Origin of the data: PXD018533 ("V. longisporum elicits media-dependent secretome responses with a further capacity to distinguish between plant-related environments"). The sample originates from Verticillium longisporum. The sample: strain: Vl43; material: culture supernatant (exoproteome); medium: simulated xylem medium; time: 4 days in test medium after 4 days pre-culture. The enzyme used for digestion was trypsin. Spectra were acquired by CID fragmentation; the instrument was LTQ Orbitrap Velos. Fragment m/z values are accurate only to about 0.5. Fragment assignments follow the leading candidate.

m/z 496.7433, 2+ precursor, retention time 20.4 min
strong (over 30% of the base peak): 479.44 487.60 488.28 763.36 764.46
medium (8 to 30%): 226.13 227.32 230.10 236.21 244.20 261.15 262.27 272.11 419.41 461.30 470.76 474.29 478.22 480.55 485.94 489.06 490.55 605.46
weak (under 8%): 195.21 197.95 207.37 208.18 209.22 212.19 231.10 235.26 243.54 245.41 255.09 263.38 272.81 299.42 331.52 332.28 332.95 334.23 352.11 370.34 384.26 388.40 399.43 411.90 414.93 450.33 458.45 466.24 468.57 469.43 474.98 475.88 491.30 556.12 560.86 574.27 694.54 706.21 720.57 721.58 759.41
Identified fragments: 763.36 (y(7)) | 764.46 (y(7) 13C) | 487.60 (parent-H2O++) | 230.10 (b(2)) | 605.46 (y(5)) | 490.55 (y(4)) | 272.11 (y(2)) | 419.41 (y(3)) | 212.19 (b(2)-H2O) | 574.27 (b(6))
Proposed peptides:
* TQGTDAFPR (0.99)
PTMs: none
Formula: C42H65N13O15
Share of listed intensity explained: 36%
Bond coverage: 5 of 8
Order taken from the database: T1-Q2, G3-T4, P8-R9